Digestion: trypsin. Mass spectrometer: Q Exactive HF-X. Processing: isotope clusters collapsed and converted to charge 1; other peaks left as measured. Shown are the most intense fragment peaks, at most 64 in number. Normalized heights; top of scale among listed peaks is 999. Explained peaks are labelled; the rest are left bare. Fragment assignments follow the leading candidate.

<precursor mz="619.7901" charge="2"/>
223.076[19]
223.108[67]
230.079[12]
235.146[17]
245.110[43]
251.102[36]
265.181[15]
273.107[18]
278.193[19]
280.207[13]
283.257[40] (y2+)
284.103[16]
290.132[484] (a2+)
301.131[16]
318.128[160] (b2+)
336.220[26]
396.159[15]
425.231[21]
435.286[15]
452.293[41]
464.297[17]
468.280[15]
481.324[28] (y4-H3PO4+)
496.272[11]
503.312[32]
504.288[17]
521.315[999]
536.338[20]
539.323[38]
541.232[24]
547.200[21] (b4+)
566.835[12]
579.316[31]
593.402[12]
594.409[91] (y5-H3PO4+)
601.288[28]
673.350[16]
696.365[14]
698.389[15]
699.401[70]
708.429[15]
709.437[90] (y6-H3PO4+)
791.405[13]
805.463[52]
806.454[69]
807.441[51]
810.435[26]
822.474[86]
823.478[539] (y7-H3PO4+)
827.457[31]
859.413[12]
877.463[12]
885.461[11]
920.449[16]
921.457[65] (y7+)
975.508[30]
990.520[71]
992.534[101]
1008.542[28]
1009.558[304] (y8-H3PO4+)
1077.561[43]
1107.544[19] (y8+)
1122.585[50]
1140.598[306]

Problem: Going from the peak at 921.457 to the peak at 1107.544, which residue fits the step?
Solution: The residue mass of tryptophan (W) is 186.079, which matches the gap of 186.087.

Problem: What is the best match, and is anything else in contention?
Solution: MWNDLS(ph)EK(+4)K(+4) [99%]

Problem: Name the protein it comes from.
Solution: Nucleolar transcription factor 1 (UBTF, P17480), residues 444 to 452.

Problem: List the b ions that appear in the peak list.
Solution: b2 and b4.

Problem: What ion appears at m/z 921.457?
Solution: m/z 921.457, ion y7+, the last 7 residues (NDLSEKK), charge 1+.

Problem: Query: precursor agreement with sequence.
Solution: The calculated m/z comes out at 619.7900, for an error of +0.2 ppm.